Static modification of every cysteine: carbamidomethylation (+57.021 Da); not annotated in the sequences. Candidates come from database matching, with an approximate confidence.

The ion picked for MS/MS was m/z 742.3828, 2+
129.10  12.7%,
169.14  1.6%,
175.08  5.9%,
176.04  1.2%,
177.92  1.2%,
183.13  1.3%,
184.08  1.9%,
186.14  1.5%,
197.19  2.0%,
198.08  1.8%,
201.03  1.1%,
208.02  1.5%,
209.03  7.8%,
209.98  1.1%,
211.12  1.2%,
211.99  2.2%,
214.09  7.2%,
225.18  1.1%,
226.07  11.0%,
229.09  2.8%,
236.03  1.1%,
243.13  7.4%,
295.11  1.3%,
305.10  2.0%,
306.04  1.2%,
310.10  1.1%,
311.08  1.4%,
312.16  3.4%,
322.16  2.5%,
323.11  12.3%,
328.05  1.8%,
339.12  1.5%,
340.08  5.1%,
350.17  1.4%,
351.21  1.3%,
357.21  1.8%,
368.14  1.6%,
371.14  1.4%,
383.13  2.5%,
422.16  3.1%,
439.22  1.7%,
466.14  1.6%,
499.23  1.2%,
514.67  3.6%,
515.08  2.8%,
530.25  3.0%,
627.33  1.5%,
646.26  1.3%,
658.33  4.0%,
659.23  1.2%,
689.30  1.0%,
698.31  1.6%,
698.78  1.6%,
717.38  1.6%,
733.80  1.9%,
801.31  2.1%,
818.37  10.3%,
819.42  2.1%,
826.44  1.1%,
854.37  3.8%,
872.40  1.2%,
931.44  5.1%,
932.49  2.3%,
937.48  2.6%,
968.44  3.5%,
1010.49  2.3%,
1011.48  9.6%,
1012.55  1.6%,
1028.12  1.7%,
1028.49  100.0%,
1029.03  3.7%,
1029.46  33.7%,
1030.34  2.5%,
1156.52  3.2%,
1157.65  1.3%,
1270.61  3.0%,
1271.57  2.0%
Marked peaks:
175.08,y1
197.19,b2-NH3
214.09,b2
312.16,y2
383.13,y3
514.67,y8 2+
530.25,y4
658.33,y5
659.23,y5 13C
801.31,y6-NH3
818.37,y6
819.42,y6 13C
931.44,y7
932.49,y7 13C
937.48,b8-NH3
1010.49,y8-H2O
1011.48,y8-NH3
1012.55,y8-NH3 13C
1028.49,y8
1156.52,y9
1157.65,y9 13C
1270.61,y10
1271.57,y10 13C
Candidates:
* VNNKPICQFAHR (confidence 99%)
Modifications: only the fixed ones
Error: -0.2 ppm
Matched intensity: 51%
Cleavages seen: 10 of 11
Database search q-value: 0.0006
Precursor neutral mass: 1482.751 Da

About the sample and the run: Digestion was done with trypsin. Fragment ions were generated by HCD. MS2 resolution: low (0.5 m/z tolerance).